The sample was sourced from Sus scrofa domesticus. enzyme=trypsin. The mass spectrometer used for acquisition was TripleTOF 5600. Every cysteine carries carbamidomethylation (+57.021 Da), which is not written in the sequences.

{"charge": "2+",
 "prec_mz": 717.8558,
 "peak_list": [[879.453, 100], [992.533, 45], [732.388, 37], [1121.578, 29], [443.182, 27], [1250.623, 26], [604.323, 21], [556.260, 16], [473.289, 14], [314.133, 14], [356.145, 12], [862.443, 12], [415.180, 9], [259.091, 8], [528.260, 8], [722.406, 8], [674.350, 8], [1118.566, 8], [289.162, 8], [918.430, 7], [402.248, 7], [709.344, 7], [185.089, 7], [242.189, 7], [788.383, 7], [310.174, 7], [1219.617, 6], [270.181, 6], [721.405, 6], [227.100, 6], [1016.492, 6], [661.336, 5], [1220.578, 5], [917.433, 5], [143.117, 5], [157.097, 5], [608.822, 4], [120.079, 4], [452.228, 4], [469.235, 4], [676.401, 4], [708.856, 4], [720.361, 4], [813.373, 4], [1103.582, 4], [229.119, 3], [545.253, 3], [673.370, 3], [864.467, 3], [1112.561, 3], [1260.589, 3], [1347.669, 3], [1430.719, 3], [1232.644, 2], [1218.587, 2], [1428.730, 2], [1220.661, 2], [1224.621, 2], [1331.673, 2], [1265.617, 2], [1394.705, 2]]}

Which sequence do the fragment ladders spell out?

With m/z 717.8558 and charge 2+, the precursor has a neutral mass of 1433.697 Da.

y ions, from the C-terminus, starting at water plus a proton (19.018):
y2 289.162: +270.144 = maybe N + R; order not shown
y3 402.248: +113.086 = L/I
y4 473.289: +71.041 = A
y5 604.323: +131.034 = M
y6 732.388: +128.065 = Q
y7 879.453: +147.065 = F
y8 992.533: +113.080 = L/I
y9 1121.578: +129.045 = E
y10 1250.623: +129.045 = E
y11 1347.669: +97.046 = P
From the last y ion up to MH+: 87.04 = S

b series (read from the N-terminus; start 1.007, a proton):
b2 185.089: +184.082 = maybe P + S; order not shown
b3 314.133: +129.044 = E
b4 443.182: +129.049 = E
b5 556.260: +113.078 = L/I
b 1260.589: +704.329 = a gap that this step does not resolve
Mass difference, last b ion to MH+ minus H2O: 156.10 = R

Across the two ladders, b 1260.589 to the complement of y 289.162: 114.04 = N

The matched sequence, SPEEIFQMALNR, has a theoretical mass of 1433.697 Da. These steps cannot tell L from I.

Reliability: 0.99
Annotation: y2 at 289.16, y3 at 402.25, y4 at 473.29, y5 at 604.32, y6 at 732.39, y7 at 879.45, y8 at 992.53, y9 at 1121.58, y10 at 1250.62, y11 at 1347.67, y11++ at 674.35, b2 at 185.09, b3 at 314.13, b4 at 443.18, b5 at 556.26, b11 at 1260.59, y9-H2O at 1103.58, b7-H2O at 813.37, a2 at 157.10, a4 at 415.18, precursor-H2O++ at 708.86, precursor-NH3++ at 709.34, EE internal at 259.09, PEE internal at 356.15, F immonium at 120.08